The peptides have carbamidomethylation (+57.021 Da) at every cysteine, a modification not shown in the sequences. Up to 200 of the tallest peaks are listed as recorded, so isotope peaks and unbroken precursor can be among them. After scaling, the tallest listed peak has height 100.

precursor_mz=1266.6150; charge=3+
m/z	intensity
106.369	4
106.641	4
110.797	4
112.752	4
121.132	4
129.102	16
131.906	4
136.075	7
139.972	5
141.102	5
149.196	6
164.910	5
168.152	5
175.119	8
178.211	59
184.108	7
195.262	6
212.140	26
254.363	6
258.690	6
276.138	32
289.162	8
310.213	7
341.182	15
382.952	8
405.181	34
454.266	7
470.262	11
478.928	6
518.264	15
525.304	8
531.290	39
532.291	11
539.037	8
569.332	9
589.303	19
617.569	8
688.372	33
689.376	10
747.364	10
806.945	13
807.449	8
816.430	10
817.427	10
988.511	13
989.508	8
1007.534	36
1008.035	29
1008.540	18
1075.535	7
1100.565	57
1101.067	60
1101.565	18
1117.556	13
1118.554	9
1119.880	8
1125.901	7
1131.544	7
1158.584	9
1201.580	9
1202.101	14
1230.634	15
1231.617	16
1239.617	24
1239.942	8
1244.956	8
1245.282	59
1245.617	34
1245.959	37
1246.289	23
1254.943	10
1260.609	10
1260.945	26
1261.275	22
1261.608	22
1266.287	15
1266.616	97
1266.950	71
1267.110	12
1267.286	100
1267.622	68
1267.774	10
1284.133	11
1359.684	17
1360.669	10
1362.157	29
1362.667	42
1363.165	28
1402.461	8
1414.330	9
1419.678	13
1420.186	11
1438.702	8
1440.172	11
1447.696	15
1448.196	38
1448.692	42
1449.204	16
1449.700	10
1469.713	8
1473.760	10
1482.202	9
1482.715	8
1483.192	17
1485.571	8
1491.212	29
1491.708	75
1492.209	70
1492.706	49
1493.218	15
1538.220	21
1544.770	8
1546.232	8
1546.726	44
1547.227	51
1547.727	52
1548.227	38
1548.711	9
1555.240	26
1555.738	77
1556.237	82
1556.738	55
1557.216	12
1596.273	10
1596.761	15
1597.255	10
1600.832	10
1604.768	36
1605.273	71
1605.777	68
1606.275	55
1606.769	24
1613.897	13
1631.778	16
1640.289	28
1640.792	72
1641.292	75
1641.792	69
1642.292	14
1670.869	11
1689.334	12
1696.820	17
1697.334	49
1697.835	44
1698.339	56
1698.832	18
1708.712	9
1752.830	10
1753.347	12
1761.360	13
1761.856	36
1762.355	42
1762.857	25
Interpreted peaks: [(136.08, "imm(Y)"), (175.12, "y1"), (212.14, "b2-CH4SO"), (276.14, "b2"), (289.16, "y2"), (341.18, "b3-CH4SO"), (405.18, "b3"), (454.27, "b4-CH4SO"), (518.26, "b4"), (525.30, "b5-CH4SO"), (531.29, "y4"), (532.29, "y4 iso1"), (589.30, "b5"), (688.37, "b6"), (689.38, "b6 iso1"), (747.36, "y6"), (816.43, "b7"), (817.43, "b7 iso1"), (988.51, "y8"), (989.51, "y8 iso1"), (1007.53, "y17++"), (1008.04, "y17++ iso1"), (1008.54, "y17++ iso2"), (1100.57, "y19++"), (1101.07, "y19++ iso1"), (1101.57, "y19++ iso2"), (1117.56, "y9"), (1118.55, "y9 iso1"), (1201.58, "y21++"), (1202.10, "y21++ iso1"), (1230.63, "y10"), (1231.62, "y10 iso1"), (1245.28, "precursor-CH4SO+++"), (1245.62, "precursor-CH4SO+++ iso1"), (1245.96, "precursor-CH4SO+++ iso2"), (1246.29, "precursor-CH4SO+++ iso3"), (1260.61, "precursor-H2O+++"), (1260.95, "precursor-H2O+++ iso1"), (1261.28, "precursor-H2O+++ iso2"), (1261.61, "precursor-H2O+++ iso3"), (1266.62, "precursor+++"), (1266.95, "precursor+++ iso1"), (1267.29, "precursor+++ iso2"), (1267.62, "precursor+++ iso3"), (1359.68, "y11"), (1360.67, "y11 iso1"), (1362.16, "y24++"), (1362.67, "y24++ iso1"), (1363.17, "y24++ iso2"), (1419.68, "y25++"), (1420.19, "y25++ iso1"), (1448.20, "y26++"), (1448.69, "y26++ iso1"), (1449.20, "y26++ iso2"), (1449.70, "y26++ iso3"), (1469.71, "b27++"), (1483.19, "y27-NH3++"), (1491.71, "y27++"), (1492.21, "y27++ iso1"), (1492.71, "y27++ iso2"), (1493.22, "y27++ iso3"), (1546.73, "y28-H2O++"), (1547.23, "y28-H2O++ iso1"), (1547.73, "y28-H2O++ iso2"), (1548.23, "y28-H2O++ iso3"), (1555.74, "y28++"), (1556.24, "y28++ iso1"), (1556.74, "y28++ iso2"), (1557.22, "y28++ iso3"), (1596.27, "y29-H2O++"), (1596.76, "y29-H2O++ iso1"), (1597.26, "y29-H2O++ iso2"), (1600.83, "y13"), (1631.78, "y30-H2O++"), (1640.79, "y30++"), (1641.29, "y30++ iso1"), (1641.79, "y30++ iso2"), (1642.29, "y30++ iso3"), (1697.33, "y31++"), (1697.84, "y31++ iso1"), (1698.34, "y31++ iso2"), (1698.83, "y31++ iso3"), (1752.83, "y32-H2O++"), (1753.35, "y32-H2O++ iso1"), (1761.86, "y32++"), (1762.36, "y32++ iso1"), (1762.86, "y32++ iso2")]
Candidate: M[+15.9949]KELAVQSGN[+0.9840]GTYSDADRGSIQIEIEQLTDEINR - fair, 65% / M[+15.9949]KELAVQSGNGTYSDADRGSIQIEIEQLTDEINR via the M+1 peak - speculative, 35%

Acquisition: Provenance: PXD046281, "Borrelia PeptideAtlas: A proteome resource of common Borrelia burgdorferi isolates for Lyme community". The sample was taken from Borreliella burgdorferi. Sample conditions: run type: fraction series; strain: B31-5A4; extract: total proteome, high pH reversed-phase fractionation; fraction: fraction 13.